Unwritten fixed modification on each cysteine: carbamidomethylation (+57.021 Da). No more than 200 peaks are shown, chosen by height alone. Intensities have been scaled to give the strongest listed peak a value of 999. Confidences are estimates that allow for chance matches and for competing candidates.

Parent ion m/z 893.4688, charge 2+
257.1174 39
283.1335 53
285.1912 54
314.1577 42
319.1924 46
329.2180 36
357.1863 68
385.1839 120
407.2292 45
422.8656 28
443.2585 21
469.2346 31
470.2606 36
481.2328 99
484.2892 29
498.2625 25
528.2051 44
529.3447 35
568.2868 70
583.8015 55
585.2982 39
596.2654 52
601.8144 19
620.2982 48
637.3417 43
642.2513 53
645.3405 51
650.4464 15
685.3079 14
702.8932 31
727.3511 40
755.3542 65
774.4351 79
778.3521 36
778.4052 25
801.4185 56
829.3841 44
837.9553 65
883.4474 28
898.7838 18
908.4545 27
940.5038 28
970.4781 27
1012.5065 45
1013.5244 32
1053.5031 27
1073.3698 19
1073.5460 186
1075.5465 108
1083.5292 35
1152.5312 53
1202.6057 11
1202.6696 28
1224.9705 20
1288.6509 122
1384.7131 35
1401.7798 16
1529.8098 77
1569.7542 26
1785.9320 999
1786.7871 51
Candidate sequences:
1. NAAGAISKPSDSTGPITAK | 0.90
Calculated mass: 1784.9268 Da
Intensity explained: 55%
Bond coverage: 8 of 18
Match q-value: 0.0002
Source protein: Titin (Ttn, A2ASS6)
Fragment annotation: 319.1924 [y3], 329.2180 [int. ISK], 357.1863 [a5], 385.1839 [b5], 481.2328 [b6-NH3], 498.2625 [b6], 529.3447 [y5], 585.2982 [b7], 620.2982 [b14-H2O 2+], 774.4351 [y8], 1012.5065 [b11], 1073.5460 [y11], 1288.6509 [y13], 1384.7131 [y14-NH3], 1401.7798 [y14], 1529.8098 [y16], 1785.9320 [p]

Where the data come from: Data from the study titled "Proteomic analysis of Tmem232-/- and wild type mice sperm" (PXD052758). Sample from Mus musculus. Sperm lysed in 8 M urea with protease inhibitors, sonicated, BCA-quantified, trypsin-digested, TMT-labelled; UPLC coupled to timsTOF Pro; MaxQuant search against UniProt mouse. Conditions of this sample: material: sperm from caudal epididymis; time: 8 weeks old; multiplexed genotypes: Tmem232 knockout and wild type. The protease here was trypsin. Acquisition was done on timsTOF Pro. Fragment m/z values are singly charged equivalents where a charge could be assigned, and as recorded otherwise.